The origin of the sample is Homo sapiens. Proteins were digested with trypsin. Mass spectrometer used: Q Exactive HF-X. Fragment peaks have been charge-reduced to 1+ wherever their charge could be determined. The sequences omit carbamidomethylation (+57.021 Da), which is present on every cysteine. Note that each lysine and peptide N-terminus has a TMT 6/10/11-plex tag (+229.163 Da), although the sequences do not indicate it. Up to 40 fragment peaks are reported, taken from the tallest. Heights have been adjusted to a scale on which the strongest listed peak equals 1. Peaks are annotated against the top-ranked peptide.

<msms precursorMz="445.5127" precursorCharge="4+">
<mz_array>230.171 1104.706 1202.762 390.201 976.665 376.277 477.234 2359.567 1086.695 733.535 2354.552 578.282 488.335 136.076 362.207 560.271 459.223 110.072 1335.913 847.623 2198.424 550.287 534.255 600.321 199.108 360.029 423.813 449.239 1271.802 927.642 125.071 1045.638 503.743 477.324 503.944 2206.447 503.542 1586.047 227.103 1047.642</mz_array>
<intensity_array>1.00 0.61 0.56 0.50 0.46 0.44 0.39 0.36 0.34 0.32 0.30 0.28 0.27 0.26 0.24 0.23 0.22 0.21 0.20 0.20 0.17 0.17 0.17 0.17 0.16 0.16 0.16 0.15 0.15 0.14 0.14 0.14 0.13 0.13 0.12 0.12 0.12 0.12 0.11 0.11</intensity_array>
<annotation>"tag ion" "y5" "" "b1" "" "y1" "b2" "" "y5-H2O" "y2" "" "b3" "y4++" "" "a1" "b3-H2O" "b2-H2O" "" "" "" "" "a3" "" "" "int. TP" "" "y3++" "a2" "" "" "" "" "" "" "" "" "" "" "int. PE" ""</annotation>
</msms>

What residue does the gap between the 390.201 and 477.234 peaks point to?
A gap of 87.033 fits serine (S), residue mass 87.032.

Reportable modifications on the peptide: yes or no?
None.

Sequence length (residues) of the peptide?
A total of 9 residues.

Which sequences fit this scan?
CSTPEEIKK
Assignment confidence: high, 99%
Alternative assignments: nothing close

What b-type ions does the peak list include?
b1, b2 and b3.